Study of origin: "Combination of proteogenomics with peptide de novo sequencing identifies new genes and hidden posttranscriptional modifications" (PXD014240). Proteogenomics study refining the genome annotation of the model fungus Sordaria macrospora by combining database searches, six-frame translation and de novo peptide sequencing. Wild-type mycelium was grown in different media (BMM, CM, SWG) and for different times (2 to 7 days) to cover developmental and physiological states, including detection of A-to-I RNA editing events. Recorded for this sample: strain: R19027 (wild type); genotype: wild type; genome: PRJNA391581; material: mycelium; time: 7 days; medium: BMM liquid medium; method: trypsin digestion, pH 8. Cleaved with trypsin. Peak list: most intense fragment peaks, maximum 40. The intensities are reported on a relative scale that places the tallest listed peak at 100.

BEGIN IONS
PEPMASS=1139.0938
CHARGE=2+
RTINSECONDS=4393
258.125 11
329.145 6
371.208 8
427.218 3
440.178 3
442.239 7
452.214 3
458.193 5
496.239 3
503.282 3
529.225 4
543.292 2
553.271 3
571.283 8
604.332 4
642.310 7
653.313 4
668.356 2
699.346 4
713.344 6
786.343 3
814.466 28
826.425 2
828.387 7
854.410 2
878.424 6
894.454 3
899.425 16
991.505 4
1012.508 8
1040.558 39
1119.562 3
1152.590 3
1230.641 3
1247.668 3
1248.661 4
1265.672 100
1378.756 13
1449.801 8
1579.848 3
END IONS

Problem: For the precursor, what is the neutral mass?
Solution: In daltons, 2276.173, from (m/z − 1.00728) × 2.

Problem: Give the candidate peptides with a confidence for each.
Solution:
- AWIAEQEALPQPEPLTDIQK (confidence 0.99)

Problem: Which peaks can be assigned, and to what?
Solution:
ion	m/z
y4	503.282
y5 +T	604.332
y7 +PL	814.466
y9 +PE	1040.558
y11 +PQ	1265.672
y12 +L	1378.756
y13 +A	1449.801
b2 +AW	258.125
b3 +I	371.208
b5 +AE	571.283
b6 +Q	699.346
b7 +E	828.387
b8 +A	899.425
b9 +L	1012.508
y11-H2O	1247.668
b5-H2O	553.271
a5	543.292
int. AEQ	329.145
int. PLTD	427.218
int. PQPE	452.214
int. PEPLTD	653.313
int. PLTDIQ	668.356

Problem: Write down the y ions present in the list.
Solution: y4, y5, y7, y9, y11, y12 and y13.

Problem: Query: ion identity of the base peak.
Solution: What appears at m/z 1265.672 is y11, namely the last 11 residues (PQPEPLTDIQK), charge 1+.